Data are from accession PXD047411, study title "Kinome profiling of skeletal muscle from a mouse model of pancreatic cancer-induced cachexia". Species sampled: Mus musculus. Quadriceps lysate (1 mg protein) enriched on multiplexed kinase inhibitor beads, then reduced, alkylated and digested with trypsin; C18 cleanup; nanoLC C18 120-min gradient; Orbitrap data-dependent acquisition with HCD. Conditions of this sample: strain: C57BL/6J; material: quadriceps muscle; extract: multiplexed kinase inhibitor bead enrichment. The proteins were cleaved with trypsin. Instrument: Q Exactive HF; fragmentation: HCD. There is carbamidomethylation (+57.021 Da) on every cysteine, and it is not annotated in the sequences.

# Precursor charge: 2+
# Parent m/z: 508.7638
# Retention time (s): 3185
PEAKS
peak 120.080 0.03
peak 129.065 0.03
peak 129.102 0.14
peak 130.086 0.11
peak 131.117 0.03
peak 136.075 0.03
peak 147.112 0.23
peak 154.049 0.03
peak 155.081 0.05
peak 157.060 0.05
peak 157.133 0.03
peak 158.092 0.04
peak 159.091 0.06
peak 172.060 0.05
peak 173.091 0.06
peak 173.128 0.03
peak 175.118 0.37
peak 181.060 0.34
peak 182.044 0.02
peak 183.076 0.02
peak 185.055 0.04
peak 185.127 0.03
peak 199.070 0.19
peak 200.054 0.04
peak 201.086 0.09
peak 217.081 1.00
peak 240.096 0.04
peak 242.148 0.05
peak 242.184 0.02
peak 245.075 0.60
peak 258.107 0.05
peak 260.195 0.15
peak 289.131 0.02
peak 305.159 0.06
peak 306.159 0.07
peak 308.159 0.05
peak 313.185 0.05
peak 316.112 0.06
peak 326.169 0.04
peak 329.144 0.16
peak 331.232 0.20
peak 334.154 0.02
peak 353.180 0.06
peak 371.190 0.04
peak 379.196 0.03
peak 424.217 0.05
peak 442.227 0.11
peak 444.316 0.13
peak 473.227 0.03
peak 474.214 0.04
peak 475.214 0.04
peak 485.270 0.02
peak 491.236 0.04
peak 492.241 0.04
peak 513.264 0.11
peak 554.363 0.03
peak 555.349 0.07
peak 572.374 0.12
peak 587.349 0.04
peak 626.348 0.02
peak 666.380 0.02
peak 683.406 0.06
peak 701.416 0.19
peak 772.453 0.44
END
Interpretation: DEAEQLALK [50%]; DEAEQIALK [50%]
The sequence fits with Ile and with Leu.
Measured neutral mass: 1015.513 Da
Peak annotations (first sequence):
* 217.081 = a2+
* 245.075 = b2+
* 772.453 = y7+
* 147.112 = y1+
* 331.232 = y3+
* 701.416 = y6+
* 329.144 = int(AEQ)
* 260.195 = y2+
* 129.102 = y1-H2O+
* 444.316 = y4+
* 572.374 = y5+
* 130.086 = y1-NH3+
* 442.227 = int(AEQL)
* 201.086 = int(EA)
* 555.349 = y5-NH3+
* 683.406 = y6-H2O+
* 353.180 = int(EQL-H2O)
* 316.112 = b3+
* 173.091 = int(EA-CO)
* 258.107 = int(EQ)
* 242.148 = int(QL)
* 313.185 = int(QLA)
* 240.096 = int(EQ-H2O)
* 371.190 = int(EQL)
* 157.133 = int(LA-CO)
* 185.127 = int(LA)
* 242.184 = y2-H2O+
* 183.076 = int(EA-H2O)